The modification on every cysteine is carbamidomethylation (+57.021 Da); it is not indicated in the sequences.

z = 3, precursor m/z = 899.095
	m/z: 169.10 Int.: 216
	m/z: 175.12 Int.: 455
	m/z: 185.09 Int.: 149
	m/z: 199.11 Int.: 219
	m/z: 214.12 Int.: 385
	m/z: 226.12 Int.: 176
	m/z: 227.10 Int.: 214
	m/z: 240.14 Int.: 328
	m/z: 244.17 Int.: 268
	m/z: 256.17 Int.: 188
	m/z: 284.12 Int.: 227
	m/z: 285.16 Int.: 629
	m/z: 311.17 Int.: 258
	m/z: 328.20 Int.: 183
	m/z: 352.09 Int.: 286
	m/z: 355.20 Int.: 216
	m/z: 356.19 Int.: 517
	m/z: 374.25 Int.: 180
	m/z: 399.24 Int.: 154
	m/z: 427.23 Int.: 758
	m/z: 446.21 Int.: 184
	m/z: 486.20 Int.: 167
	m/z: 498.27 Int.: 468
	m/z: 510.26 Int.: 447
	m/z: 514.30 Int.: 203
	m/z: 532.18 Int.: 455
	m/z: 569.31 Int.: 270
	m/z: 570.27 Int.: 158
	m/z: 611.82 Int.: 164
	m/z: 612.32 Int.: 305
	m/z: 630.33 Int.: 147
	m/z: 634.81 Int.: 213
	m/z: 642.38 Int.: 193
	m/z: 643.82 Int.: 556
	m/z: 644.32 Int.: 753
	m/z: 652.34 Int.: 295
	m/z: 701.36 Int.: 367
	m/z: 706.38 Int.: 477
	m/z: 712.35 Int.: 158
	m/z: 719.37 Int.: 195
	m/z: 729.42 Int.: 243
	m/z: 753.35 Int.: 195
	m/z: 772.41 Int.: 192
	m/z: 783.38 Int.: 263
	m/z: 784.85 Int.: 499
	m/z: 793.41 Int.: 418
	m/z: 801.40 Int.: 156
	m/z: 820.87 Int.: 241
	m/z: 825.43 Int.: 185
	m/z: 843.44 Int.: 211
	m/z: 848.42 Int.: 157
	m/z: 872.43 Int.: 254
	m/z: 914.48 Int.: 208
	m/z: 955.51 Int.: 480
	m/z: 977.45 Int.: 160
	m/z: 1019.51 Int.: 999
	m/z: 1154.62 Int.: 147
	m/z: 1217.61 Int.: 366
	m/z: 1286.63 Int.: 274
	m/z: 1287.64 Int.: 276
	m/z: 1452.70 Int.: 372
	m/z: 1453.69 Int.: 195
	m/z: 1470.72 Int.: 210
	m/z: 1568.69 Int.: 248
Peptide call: AAAAAAAATMALAAPSS[Phospho]PTPESPTM[Oxidation]LTK (95%)
Chemical formula: C111H188N29O42PS2
Calculated monoisotopic mass: 2694.2646 Da
Cleavages seen: 13 of 27
Order taken from the database: T9-M10, L12-A14, P15-S17, P18-T19, P20-E21, P23-K28
Peak identities: 169.10 -> int. AP, 185.09 -> int. PS, 199.11 -> int. PT, 214.12 -> b3, 227.10 -> int. PE, 240.14 -> int. AAP, 256.17 -> int. ALA, 285.16 -> b4, 328.20 -> a5, 352.09 -> int. PSS[Phospho], 356.19 -> b5, 399.24 -> a6, 427.23 -> b6, 498.27 -> b7, 510.26 -> y9++, 569.31 -> b8, 642.38 -> y6-CH4SO, 643.82 -> y12-H3PO4++, 644.32 -> y12-H3PO4++ isotope, 652.34 -> b9-H2O, 706.38 -> y6, 729.42 -> y7-CH4SO, 783.38 -> b10-H2O, 784.85 -> y14++, 793.41 -> y7, 801.40 -> b10, 872.43 -> b11, 955.51 -> y9-CH4SO, 1019.51 -> y9, 1217.61 -> y11, 1286.63 -> y12-H3PO4, 1287.64 -> y12-H3PO4 isotope, 1470.72 -> y14-H3PO4, 1568.69 -> y14

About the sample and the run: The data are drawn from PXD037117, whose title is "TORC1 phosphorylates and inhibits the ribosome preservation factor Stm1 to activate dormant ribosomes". Species listed for the study: Saccharomyces cerevisiae and Homo sapiens. Sample details: extract: phosphopeptides (Fe(III)-IMAC enrichment). The experiment used Orbitrap Fusion Lumos as its mass spectrometer.